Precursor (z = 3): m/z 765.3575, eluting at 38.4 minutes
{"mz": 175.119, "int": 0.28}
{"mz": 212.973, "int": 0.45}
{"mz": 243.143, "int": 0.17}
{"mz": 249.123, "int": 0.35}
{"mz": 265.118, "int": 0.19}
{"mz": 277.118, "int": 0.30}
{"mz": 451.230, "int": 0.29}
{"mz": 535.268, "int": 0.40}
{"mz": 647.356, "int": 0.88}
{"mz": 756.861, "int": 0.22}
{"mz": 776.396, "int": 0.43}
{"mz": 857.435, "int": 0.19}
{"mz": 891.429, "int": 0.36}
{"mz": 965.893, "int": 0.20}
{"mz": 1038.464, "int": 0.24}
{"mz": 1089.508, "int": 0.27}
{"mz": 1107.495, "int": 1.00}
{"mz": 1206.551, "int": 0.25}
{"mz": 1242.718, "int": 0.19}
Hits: {"FENKPQSQEVSEDEPVEFR": 0.90}
Elemental formula: C99H148N26O37; Calculated monoisotopic mass: 2293.0499 Da; Mass error: +0.3 ppm; Intensity explained: 65%; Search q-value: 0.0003; Species: Bos taurus; Precursor neutral mass: 2293.051 Da; Stretches of unproven order: F1-E2, N3-E9, S11-E12, P15-V16, E17-F18
Peak identities: y9 1107.495 | y5 647.356 | y6 776.396 | y7 891.429 | a2 249.123 | b2 277.118 | y3 451.230 | y1 175.119 | y10 1206.551 | int. NK 243.143

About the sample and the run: Species of origin: Bos taurus. Conditions of this sample: strain: German Holstein; material: kidney cortex and medulla; medium: total mixed ration, 15% crude protein. The proteins were cleaved with trypsin. The instrument used was Q Exactive HF.